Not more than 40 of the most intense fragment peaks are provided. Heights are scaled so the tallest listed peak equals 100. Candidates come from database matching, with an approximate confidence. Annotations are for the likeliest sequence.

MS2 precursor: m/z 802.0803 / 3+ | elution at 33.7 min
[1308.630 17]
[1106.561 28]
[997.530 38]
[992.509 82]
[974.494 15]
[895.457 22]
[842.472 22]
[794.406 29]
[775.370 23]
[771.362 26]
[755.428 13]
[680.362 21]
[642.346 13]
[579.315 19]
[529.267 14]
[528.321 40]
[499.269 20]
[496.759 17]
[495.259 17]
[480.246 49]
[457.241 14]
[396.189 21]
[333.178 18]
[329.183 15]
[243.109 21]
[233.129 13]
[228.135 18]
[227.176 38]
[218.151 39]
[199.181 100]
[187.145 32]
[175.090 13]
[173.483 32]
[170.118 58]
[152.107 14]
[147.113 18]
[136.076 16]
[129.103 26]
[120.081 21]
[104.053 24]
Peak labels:
y1 +K 147.113
y2 +A 218.151
y3 +D 333.178
y4 +F 480.246
y5 +V 579.315
y6 +T 680.362
y7 +N 794.406
y8 +T 895.457
y9 +P 992.509
y9++ 496.759
y10 +N 1106.561
y12 +AM 1308.630
b2 +LI 227.176
b7 755.428
b9 +NQ 997.530
b9++ 499.269
y1-H2O 129.103
y9-H2O 974.494
a2 199.181
QV internal 228.135
NQ internal 243.109
K[+86.0368]N internal 329.183
K[+86.0368]NQ internal 457.241
immonium M 104.053
immonium F 120.081
Sequence: LIGDAAK[+86.0368]NQVAMNPTNTVFDAK
How sure: 0.90
Mods: hydroxyisobutyrylation on K7
Elemental formula: C104H170N28O35S
Error: +3.6 ppm
Taxon: Mus musculus
Stretches of unproven order: G3-K7, N8-Q9, A11-M12

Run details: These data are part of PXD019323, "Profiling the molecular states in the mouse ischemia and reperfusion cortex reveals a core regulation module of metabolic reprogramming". The sample material stems from Mus musculus. Proteins were cut into peptides with trypsin. How were the spectra acquired? On Q Exactive Plus, using HCD.